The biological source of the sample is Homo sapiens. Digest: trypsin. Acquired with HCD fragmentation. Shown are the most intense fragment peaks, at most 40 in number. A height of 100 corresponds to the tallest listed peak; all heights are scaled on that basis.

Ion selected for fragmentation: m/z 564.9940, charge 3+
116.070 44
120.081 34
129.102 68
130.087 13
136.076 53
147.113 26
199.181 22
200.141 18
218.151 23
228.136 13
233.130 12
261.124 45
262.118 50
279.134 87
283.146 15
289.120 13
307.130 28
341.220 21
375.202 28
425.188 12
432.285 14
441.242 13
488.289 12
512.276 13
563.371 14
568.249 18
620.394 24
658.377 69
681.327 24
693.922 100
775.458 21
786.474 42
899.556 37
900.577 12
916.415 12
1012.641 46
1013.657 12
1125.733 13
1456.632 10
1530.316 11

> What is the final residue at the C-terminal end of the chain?
Lysine, K.

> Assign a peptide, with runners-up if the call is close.
[Acetyl]-TYFNILIKPETLAK (confident)

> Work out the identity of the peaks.
a1 at 116.070, immonium F at 120.081, y1-H2O at 129.102, y1-NH3 at 130.087, immonium Y at 136.076, y1 at 147.113, y2-H2O at 200.141, y2 at 218.151, int NI at 228.136, int FN at 262.118, a2 at 279.134, b2-H2O at 289.120, b2 at 307.130, int NIL at 341.220, int FNI at 375.202, y4 at 432.285, int FNIL at 488.289, int PETLA at 512.276, y10²⁺ at 563.371, b4 at 568.249, y11²⁺ at 620.394, y6 at 658.377, b5 at 681.327, y12²⁺ at 693.922, y13²⁺ at 775.458, y7 at 786.474, y8 at 899.556, y9 at 1012.641, y10 at 1125.733

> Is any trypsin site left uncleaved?
No missed sites.

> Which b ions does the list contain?
b2, b4 and b5.